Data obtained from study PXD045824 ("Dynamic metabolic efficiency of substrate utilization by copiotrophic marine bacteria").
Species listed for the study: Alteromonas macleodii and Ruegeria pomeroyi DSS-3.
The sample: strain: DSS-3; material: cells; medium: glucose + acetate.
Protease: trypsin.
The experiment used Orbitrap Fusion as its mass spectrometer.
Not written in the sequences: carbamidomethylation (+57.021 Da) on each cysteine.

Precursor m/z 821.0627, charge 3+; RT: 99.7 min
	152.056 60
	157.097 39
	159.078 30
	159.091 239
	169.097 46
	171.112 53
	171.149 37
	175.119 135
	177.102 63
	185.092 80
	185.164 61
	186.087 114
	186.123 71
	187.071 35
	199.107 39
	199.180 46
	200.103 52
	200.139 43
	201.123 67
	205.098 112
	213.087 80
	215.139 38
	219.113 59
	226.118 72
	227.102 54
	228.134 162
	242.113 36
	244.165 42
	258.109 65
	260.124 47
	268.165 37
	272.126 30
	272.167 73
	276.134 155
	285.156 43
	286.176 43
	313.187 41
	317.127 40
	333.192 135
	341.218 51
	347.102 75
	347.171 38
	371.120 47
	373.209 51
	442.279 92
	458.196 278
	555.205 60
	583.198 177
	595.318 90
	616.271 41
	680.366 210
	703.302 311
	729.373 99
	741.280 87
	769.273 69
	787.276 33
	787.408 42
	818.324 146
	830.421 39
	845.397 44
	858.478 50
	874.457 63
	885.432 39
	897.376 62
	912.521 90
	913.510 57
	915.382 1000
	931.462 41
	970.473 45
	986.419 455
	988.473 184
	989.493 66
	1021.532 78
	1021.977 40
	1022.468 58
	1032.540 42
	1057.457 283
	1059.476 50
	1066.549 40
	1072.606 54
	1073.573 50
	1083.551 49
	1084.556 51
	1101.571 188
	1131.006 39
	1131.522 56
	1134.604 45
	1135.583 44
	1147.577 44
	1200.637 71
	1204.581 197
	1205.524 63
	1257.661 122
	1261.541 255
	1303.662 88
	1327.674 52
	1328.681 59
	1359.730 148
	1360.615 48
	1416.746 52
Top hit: GKLNCGVTTGLVGFAAPDSN(-nh3)GEWK
ID confidence: 70%
Ions assigned: y2 +WK = 333.19 | y5 +N(-nh3)GE = 616.27 | y6 +S = 703.30 | y7 +D = 818.32 | y8 +P = 915.38 | y8++ = 458.20 | y9 +A = 986.42 | y10 +A = 1057.46 | y12 +GF = 1261.54 | y13 +V = 1360.62 | b2 +GK = 186.12 | b7 = 729.37 | b8 +T = 830.42 | b9 +T = 931.46 | b11 +GL = 1101.57 | b12 +V = 1200.64 | b13 +G = 1257.66 | y8-H2O = 897.38 | b2-NH3 = 169.10 | b10-H2O = 970.47 | b11-H2O = 1083.55 | a11 = 1073.57 | internal GV = 157.10 | internal TG = 159.08 | internal GL = 171.11 | internal GF-CO = 177.10 | internal PD-CO = 185.09 | internal GE = 187.07 | internal LN-CO = 200.14 | internal VT = 201.12 | internal GF = 205.10 | internal PD = 213.09 | internal FA = 219.11 | internal LN = 228.13 | internal TTG-H2O = 242.11 | internal TTG = 260.12 | internal GFA = 276.13 | internal CGV = 317.13 | internal GFAA = 347.17 | internal SN(-nh3)GE = 371.12 | internal TTGL = 373.21 | internal PDSN(-nh3)GE = 583.20 | imm W = 159.09 | b11-H2O 13C = 1084.56